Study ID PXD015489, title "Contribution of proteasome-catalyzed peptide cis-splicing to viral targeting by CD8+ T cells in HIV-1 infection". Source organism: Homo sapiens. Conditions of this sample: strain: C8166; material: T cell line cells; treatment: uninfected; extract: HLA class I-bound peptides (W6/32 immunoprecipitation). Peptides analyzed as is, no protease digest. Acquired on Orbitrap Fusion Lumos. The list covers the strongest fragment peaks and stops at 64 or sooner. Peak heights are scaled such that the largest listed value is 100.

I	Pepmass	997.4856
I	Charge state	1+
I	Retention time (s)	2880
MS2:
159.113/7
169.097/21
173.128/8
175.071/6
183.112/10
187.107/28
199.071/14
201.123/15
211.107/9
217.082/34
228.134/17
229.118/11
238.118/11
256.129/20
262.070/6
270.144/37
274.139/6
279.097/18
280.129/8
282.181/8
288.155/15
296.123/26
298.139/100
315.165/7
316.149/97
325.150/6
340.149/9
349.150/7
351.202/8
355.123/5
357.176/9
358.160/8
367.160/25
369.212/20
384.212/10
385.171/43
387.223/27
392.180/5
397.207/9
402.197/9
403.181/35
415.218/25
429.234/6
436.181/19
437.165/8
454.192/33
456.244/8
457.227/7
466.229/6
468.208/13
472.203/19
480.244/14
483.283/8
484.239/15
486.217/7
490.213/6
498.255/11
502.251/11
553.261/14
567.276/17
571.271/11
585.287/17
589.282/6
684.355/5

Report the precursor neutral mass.
996.478 Da, the result of (m/z minus 1.00728) times 1.

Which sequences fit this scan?
1. VSEVSSLNY: near certain, 99%

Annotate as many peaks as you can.
296.123,y2
187.107,b2
316.149,b3
415.218,b4
502.251,b5
589.282,b6
397.207,b4-H2O
484.239,b5-H2O
571.271,b6-H2O
684.355,b7-H2O
159.113,a2
288.155,a3
387.223,a4
256.129,internal VSS-H2O
274.139,internal VSS
315.165,internal SLN
402.197,internal SSLN
403.181,internal SEVS

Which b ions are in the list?
b2, b3, b4, b5 and b6.

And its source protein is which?
Zinc finger protein Rlf (RLF, Q13129), residues 65 to 73.

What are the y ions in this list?
y2.

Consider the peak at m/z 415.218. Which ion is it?
Ion b4 is the peak at m/z 415.218: the first 4 residues (VSEV), charge 1+.